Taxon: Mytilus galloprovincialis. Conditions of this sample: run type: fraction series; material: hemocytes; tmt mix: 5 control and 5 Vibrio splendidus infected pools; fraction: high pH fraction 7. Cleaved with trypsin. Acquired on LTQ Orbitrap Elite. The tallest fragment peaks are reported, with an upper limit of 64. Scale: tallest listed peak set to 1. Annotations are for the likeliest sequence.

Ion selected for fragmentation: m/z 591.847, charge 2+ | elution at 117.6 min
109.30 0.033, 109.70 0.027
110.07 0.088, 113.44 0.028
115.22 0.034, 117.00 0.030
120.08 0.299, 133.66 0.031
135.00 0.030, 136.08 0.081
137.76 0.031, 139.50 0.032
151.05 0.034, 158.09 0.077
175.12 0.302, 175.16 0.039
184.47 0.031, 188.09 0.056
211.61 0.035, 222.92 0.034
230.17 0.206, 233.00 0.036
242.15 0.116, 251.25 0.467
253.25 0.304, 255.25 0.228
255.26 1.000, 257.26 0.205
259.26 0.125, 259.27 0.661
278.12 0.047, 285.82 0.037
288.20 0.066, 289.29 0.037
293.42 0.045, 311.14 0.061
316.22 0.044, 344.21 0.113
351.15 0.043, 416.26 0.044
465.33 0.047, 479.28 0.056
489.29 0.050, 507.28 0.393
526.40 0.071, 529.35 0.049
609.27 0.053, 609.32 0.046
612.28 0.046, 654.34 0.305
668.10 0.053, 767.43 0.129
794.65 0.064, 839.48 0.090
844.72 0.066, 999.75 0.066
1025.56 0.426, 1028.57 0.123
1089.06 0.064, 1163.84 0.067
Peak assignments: y1 = 175.12, y2 = 288.20, y3 = 416.26, y4 = 529.35, y6 = 839.48, b1 = 344.21, b2 = 507.28, b3 = 654.34, b4 = 767.43, y1-NH3 = 158.09, a1 = 316.22, a2 = 479.28, immonium F = 120.08, immonium Y = 136.08, tag ion = 230.17
Candidates, best first:
1) [TMT6plex]-NYFLQIR	0.98
Calculated mass: 1181.6760 Da | Matched intensity: 30% | Bond coverage: 6 of 6 | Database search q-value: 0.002 | Species: Mytilus galloprovincialis | Observed mass: 1181.679 Da | Stretches of unproven order: none